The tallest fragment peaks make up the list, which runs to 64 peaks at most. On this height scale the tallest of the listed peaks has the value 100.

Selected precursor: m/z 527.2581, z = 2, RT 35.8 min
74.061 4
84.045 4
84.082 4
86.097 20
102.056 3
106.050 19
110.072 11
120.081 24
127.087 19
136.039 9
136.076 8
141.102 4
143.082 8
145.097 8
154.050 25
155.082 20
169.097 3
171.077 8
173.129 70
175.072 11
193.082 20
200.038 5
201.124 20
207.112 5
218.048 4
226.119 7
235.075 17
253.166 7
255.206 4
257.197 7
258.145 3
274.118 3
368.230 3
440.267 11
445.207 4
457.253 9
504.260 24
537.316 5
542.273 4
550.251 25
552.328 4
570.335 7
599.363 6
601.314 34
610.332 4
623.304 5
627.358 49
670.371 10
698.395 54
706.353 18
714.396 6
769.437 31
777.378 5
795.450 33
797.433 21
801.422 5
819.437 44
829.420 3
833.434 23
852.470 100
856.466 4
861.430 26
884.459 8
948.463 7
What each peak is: 86.097 imm. L/I | 106.050 y1 | 136.076 imm. Y | 171.077 b2-CH4SO | 175.072 y2-H2O | 193.082 y2 | 235.075 b2 | 445.207 internal-PPYS | 504.260 b4 | 537.316 b5-CH4SO | 550.251 y5 | 601.314 b5 | 706.353 y6 | 797.433 b7-CH4SO | 801.422 y7-H2O | 819.437 y7 | 833.434 a7 | 861.430 b7 | 884.459 b8-CH4SO | 948.463 b8
Sequence: SM[Oxidation]IRPPYSS
Reliability: 99%
PTMs: oxidation on M2 | Chemical formula: C45H72N12O15S | Error: +5.3 ppm | Source protein: Amelogenin, Y isoform (AMELY, Q99218) | Taxon: Homo sapiens | Order not shown by the fragments: S1-M2, P6-Y7

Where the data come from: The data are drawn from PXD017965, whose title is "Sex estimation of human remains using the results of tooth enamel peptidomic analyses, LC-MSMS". organism=Homo sapiens. The study tests whether LC-MS/MS peptidomics of tooth enamel can estimate the sex of human remains by detecting X- and Y-chromosome amelogenin peptides. Teeth from 23 individuals of different archaeological age, preservation state and tooth generation (deciduous and permanent) were acid-etched and analysed. Two teeth were etched three times in succession; the others were etched once. Recorded for this sample: material: tooth enamel (archaeological remains). The peptides were analyzed without enzymatic digestion. Analysis was carried out on Q Exactive.